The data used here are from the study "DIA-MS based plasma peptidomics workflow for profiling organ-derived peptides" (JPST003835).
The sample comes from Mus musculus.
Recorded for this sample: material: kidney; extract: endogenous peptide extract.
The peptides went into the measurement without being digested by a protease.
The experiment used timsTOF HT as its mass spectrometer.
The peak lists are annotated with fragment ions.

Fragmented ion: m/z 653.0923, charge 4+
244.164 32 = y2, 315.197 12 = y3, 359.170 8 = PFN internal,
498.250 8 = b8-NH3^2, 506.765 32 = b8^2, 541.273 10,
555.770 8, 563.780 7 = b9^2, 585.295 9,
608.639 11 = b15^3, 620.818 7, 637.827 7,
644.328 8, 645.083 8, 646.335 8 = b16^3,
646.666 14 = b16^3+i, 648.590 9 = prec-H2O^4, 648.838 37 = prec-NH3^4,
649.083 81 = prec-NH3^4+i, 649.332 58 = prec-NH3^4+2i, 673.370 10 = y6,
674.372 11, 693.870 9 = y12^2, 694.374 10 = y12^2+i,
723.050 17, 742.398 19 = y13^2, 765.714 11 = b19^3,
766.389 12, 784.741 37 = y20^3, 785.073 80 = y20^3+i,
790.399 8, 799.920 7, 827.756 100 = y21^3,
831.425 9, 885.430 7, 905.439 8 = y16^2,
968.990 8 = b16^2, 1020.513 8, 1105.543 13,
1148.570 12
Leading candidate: KEWLRSPDNPMNQRALPFNAPK
How sure: fairly high, 90%
Error: +2.6 ppm
Bonds covered: 10 of 21
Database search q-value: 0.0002
Species: Mus musculus
Measured neutral mass: 2608.340 Da
Order not shown by the fragments: W3-S6, P7-D8, M11-A15, P17-N19, P21-K22